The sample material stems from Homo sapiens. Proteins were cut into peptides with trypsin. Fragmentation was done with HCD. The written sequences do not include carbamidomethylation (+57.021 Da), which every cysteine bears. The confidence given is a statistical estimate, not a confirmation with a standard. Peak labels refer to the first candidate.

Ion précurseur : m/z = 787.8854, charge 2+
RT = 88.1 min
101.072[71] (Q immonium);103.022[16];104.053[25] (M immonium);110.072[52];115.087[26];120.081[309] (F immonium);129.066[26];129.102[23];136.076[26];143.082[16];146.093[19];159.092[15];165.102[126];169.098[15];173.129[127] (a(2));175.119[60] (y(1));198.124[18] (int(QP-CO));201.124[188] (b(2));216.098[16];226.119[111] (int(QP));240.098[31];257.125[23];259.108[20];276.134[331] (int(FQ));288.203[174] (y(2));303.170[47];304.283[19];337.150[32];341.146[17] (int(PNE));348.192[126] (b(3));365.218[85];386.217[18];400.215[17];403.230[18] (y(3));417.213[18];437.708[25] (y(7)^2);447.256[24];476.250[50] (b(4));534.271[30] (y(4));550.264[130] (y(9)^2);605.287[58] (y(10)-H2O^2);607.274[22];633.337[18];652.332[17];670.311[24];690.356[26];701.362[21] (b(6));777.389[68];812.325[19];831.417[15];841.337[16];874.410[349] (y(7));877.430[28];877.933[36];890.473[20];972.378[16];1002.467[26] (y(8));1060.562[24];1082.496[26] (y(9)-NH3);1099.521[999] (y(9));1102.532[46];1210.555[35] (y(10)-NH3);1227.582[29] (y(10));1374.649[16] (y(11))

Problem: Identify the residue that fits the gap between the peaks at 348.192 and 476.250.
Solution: The distance between the peaks is 128.058, which fits the residue mass of glutamine (Q), 128.059.

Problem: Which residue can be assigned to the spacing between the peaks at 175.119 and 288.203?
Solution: That is a gap of 113.084, so it matches leucine or isoleucine (L/I) (residue mass 113.084).

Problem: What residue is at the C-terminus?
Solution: Arginine (R)

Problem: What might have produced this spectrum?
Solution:
1) SLFQPQPNEMDIR (99%)

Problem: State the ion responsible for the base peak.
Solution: m/z 1099.521: y(9), the last 9 residues (PQPNEMDIR), charge 1+.